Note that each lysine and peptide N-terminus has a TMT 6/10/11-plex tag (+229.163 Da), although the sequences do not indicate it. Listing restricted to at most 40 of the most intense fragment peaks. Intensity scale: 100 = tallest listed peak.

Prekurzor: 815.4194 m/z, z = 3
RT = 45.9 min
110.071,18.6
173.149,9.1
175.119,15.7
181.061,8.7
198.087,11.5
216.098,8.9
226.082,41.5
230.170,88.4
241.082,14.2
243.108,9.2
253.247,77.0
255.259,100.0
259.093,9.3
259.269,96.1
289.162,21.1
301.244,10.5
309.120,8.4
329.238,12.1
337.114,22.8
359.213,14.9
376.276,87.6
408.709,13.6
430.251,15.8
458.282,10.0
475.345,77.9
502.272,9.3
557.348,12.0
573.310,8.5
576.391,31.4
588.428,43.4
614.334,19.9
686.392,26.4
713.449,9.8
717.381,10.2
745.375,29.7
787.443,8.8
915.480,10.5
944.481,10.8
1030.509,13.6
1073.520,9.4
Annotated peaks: 110.07 imm. H | 230.17 whole tag | 359.21 b1 | 376.28 y1 | 430.25 b2 | 475.35 y2 | 576.39 y3 | 614.33 b4 | 713.45 y4 | 717.38 a5 | 745.38 b5 | 915.48 b7 | 1030.51 b8
Matches:
1. EAPSMAVDNVETEEHTVK | firm
Chemical formula: C98[13C]8H172N24[15N]2O37S
Calculated monoisotopic mass: 2443.2306 Da
Precursor error: +2.3 ppm
Bonds covered: 10 of 17

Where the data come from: The material is from Lathyrus oleraceus subsp. oleraceus. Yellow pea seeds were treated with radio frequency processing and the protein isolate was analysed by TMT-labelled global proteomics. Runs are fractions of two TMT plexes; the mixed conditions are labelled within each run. Peptides were produced with trypsin as the protease. Which instrument? Q Exactive.